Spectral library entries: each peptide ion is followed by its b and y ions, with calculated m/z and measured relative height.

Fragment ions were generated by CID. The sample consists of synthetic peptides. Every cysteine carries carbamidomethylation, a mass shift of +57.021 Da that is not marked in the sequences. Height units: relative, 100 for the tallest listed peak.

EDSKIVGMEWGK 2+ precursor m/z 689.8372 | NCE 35
204.134:1 <y2>
245.077:1 <b2>
332.109:1 <b3>
354.163:1 <y6++>
390.214:20 <y3>
460.204:5 <b4>
460.239:5 <y8++>
495.234:2 <b9++>
519.256:12 <y4>
524.286:8 <y9++>
567.802:100 <y10++>
573.288:13 <b5>
588.274:1 <b10++>
616.784:4 <b11++>
625.316:15 <y11++>
650.297:9 <y5>
672.356:32 <b6>
707.318:61 <y6>
729.378:1 <b7>
806.387:66 <y7>
860.418:7 <b8>
919.471:43 <y8>
989.461:12 <b9>
1047.566:4 <y9>
1134.598:2 <y10>
1175.540:5 <b10>
1232.562:3 <b11>
1249.625:1 <y11>

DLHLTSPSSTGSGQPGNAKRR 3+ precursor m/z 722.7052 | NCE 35
229.118:1 <b2>
230.161:1 <y3++>
240.134:1 <b4++>
331.220:1 <y2>
334.174:1 <b6++>
351.212:1 <y6++>
366.177:16 <b3>
382.701:1 <b7++>
399.738:1 <y7++>
426.217:1 <b8++>
459.315:1 <y3>
479.261:7 <b4>
492.278:1 <y9++>
520.256:1 <b10++>
530.352:1 <y4>
535.794:1 <y10++>
564.305:1 <y11++>
580.309:4 <b5>
592.283:1 <b12++>
614.829:1 <y12++>
644.395:1 <y5>
658.345:2 <y13++>
667.341:3 <b6>
684.823:18 <b14++>
701.417:1 <y6>
701.861:3 <y14++>
733.350:1 <b15++>
750.387:32 <y15++>
764.394:1 <b7>
793.903:34 <y16++>
798.469:1 <y7>
818.882:1 <b17++>
844.427:100 <y17++>
851.426:1 <b8>
854.400:1 <b18++>
900.969:69 <y18++>
918.448:1 <b19++>
926.528:1 <y8>
938.458:1 <b9>
969.499:4 <y19++>
983.549:1 <y9>
996.498:1 <b20++>
1039.505:1 <b10>
1070.581:1 <y10>
1096.527:1 <b11>
1127.603:1 <y11>
1240.580:1 <b13>
1368.639:1 <b14>
1707.793:1 <b18>
1835.888:1 <b19>

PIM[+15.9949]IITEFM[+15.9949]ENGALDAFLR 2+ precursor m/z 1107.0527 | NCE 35
358.180:23 <b3>
435.271:25 <y3>
471.264:34 <b4>
506.309:47 <y4>
553.285:1 <y10++>
584.348:39 <b5>
621.336:53 <y5>
626.803:2 <y11++>
685.395:16 <b6>
700.337:2 <y12++>
734.420:44 <y6>
805.457:19 <y7>
814.438:24 <b7>
815.383:10 <y14++>
862.478:59 <y8>
871.925:5 <y15++>
928.467:5 <y16++>
961.506:38 <b8>
976.521:68 <y9>
1058.526:6 <y18++>
1108.542:1 <b9>
1237.584:25 <b10>
1252.599:61 <y11>
1351.627:22 <b11>
1399.667:88 <y12>
1408.649:10 <b12>
1479.686:24 <b13>
1528.710:47 <y13>
1592.770:20 <b14>
1629.758:100 <y14>
1707.797:16 <b15>
1742.842:20 <y15>
1778.834:10 <b16>
1855.926:11 <y16>
1925.902:8 <b17>

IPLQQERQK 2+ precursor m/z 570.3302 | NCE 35
211.144:4 <b2>
275.171:1 <y2>
324.228:1 <b3>
344.690:1 <y5++>
408.720:3 <y6++>
431.272:10 <y3>
433.248:1 <b7++>
452.287:3 <b4>
465.262:9 <y7++>
497.277:6 <b8++>
513.788:100 <y8++>
560.315:10 <y4>
580.345:1 <b5>
688.374:10 <y5>
709.388:5 <b6>
816.432:10 <y6>
865.489:3 <b7>
929.516:9 <y7>
993.548:4 <b8>
1026.569:2 <y8>

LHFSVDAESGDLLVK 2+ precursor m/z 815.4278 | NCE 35
246.181:1 <y2>
251.150:26 <b2>
359.265:3 <y3>
366.219:1 <y7++>
385.695:1 <b7++>
398.219:25 <b3>
450.217:1 <b8++>
472.349:10 <y4>
485.251:4 <b4>
493.733:1 <b9++>
522.243:1 <b10++>
573.306:1 <y11++>
579.757:1 <b11++>
584.319:16 <b5>
587.376:3 <y5>
636.299:2 <b12++>
644.398:10 <y6>
690.356:3 <y13++>
692.841:7 <b13++>
699.346:22 <b6>
731.430:23 <y7>
742.375:4 <b14++>
758.886:34 <y14++>
770.383:21 <b7>
860.472:18 <y8>
899.426:19 <b8>
931.509:30 <y9>
986.458:6 <b9>
1043.479:3 <b10>
1046.536:64 <y10>
1145.605:20 <y11>
1158.506:14 <b11>
1232.637:52 <y12>
1271.590:10 <b12>
1379.705:100 <y13>
1384.674:12 <b13>
1483.743:14 <b14>

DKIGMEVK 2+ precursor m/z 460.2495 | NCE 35
147.113:8 <y1>
244.129:19 <b2>
246.181:26 <y2>
273.141:1 <b5++>
282.147:1 <y5++>
357.213:23 <b3>
375.224:5 <y3>
387.197:6 <b7++>
402.736:52 <y7++>
414.235:6 <b4>
506.264:6 <y4>
545.275:7 <b5>
563.286:63 <y5>
674.318:23 <b6>
676.370:100 <y6>
773.386:17 <b7>
804.465:1 <y7>

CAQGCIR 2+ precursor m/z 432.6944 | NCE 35
175.119:62 <y1>
232.075:36 <b2>
288.203:22 <y2>
317.160:15 <y5++>
352.679:9 <y6++>
360.134:58 <b3>
417.155:96 <b4>
448.234:18 <y3>
505.255:79 <y4>
577.186:4 <b5>
633.314:100 <y5>
690.270:22 <b6>
704.351:7 <y6>

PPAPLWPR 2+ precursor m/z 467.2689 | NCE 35
175.119:2 <y1>
195.113:11 <b2>
266.150:19 <b3>
272.172:6 <y2>
286.171:1 <y4++>
334.698:68 <y5++>
363.203:1 <b4>
370.216:10 <y6++>
418.742:100 <y7++>
458.251:39 <y3>
476.287:2 <b5>
571.335:6 <y4>
662.366:9 <b6>
668.388:90 <y5>
739.425:34 <y6>
759.419:1 <b7>
836.478:55 <y7>

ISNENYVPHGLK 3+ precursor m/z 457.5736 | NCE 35
147.113:1 <y1>
159.113:1 <y3++>
201.123:11 <b2>
227.642:1 <y4++>
260.197:1 <y2>
276.169:11 <y5++>
315.166:1 <b3>
317.218:3 <y3>
325.703:8 <y6++>
407.235:3 <y7++>
444.209:2 <b4>
464.256:3 <y8++>
527.751:1 <b9++>
528.777:7 <y9++>
551.330:100 <y5>
556.262:1 <b10++>
558.252:7 <b5>
585.799:59 <y10++>
612.804:1 <b11++>
629.315:71 <y11++>
650.398:7 <y6>
721.315:38 <b6>
813.462:2 <y7>
820.384:2 <b7>
927.505:3 <y8>
1056.547:1 <y9>
1111.517:1 <b10>

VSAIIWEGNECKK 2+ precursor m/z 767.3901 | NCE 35
258.145:5 <b3>
275.208:1 <y2>
368.176:1 <y6++>
371.229:13 <b4>
435.238:7 <y3>
484.313:8 <b5>
525.737:5 <y8++>
564.281:3 <y4>
582.279:14 <y9++>
638.821:14 <y10++>
670.392:6 <b6>
674.340:21 <y11++>
678.324:5 <y5>
694.337:3 <b12++>
717.856:18 <y12++>
735.345:54 <y6>
799.435:5 <b7>
856.456:1 <b8>
864.388:35 <y7>
970.499:1 <b9>
1050.467:100 <y8>
1099.542:4 <b10>
1163.551:48 <y9>
1259.573:3 <b11>
1276.635:3 <y10>
1347.673:2 <y11>
1387.667:3 <b12>
1434.705:1 <y12>

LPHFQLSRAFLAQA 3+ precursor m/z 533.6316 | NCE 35
211.144:1 <b2>
218.114:4 <y2>
248.139:1 <b4++>
289.151:2 <y3>
312.169:1 <b5++>
348.203:1 <b3>
368.711:1 <b6++>
402.235:2 <y4>
412.227:3 <b7++>
432.240:9 <y8++>
488.782:49 <y9++>
490.277:27 <b8++>
495.271:35 <b4>
525.796:13 <b9++>
549.303:1 <y5>
599.330:13 <b10++>
620.340:5 <y6>
623.330:1 <b5>
626.346:2 <y11++>
655.872:46 <b11++>
691.391:95 <b12++>
694.875:3 <y12++>
736.414:1 <b6>
743.402:4 <y13++>
755.420:100 <b13++>
776.441:1 <y7>
823.446:1 <b7>
863.473:2 <y8>
976.557:1 <y9>
979.547:1 <b8>
1050.584:1 <b9>
1197.653:1 <b10>
1381.774:1 <b12>

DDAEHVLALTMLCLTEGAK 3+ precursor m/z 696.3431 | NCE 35
218.150:1 <y2>
231.061:1 <b2>
253.134:1 <y5++>
275.171:7 <y3>
302.098:1 <b3>
309.676:1 <y6++>
334.138:1 <b6++>
389.692:5 <y7++>
390.680:3 <b7++>
404.214:17 <y4>
426.198:1 <b8++>
431.141:1 <b4>
446.234:8 <y8++>
482.740:5 <b9++>
505.262:22 <y5>
511.754:8 <y9++>
533.264:15 <b10++>
562.278:9 <y10++>
568.200:2 <b5>
598.784:13 <b11++>
618.346:20 <y6>
654.339:3 <y12++>
655.326:30 <b12++>
667.268:3 <b6>
710.881:1 <y13++>
735.342:19 <b13++>
760.415:6 <y14++>
778.376:57 <y7>
780.352:9 <b7>
791.884:18 <b14++>
828.944:4 <y15++>
842.408:28 <b15++>
851.389:9 <b8>
891.460:28 <y8>
893.466:5 <y16++>
906.929:14 <b16++>
928.984:1 <y17++>
935.440:12 <b17++>
964.473:13 <b9>
970.958:100 <b18++>
986.498:1 <y18++>
1022.501:7 <y9>
1065.521:11 <b10>
1123.549:3 <y10>
1196.562:5 <b11>
1236.633:1 <y11>
1307.670:1 <y12>
1309.646:3 <b12>
1420.754:1 <y13>
1469.676:1 <b13>
1519.822:1 <y14>
1582.760:1 <b14>
1656.881:1 <y15>
1683.808:1 <b15>

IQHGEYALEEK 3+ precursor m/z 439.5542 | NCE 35
138.581:1 <y2++>
147.113:8 <y1>
203.103:12 <y3++>
242.150:6 <b2>
259.645:13 <y4++>
276.155:30 <y2>
283.140:11 <b5++>
295.163:10 <y5++>
364.672:16 <b6++>
376.695:27 <y6++>
379.209:8 <b3>
400.190:23 <b7++>
405.198:44 <y3>
456.732:8 <b8++>
469.727:2 <y8++>
518.282:100 <y4>
521.254:13 <b9++>
538.256:16 <y9++>
565.273:29 <b5>
589.319:41 <y5>
602.286:34 <y10++>
728.336:14 <b6>
752.383:16 <y6>
799.373:25 <b7>
881.425:1 <y7>
912.457:2 <b8>
938.447:2 <y8>
1041.500:1 <b9>

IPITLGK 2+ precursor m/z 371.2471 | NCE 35
147.113:1 <y1>
204.134:1 <y2>
211.144:8 <b2>
266.179:1 <y5++>
314.705:100 <y6++>
317.218:1 <y3>
324.228:1 <b3>
418.266:5 <y4>
425.276:1 <b4>
531.350:24 <y5>
538.360:1 <b5>
595.381:1 <b6>
628.403:46 <y6>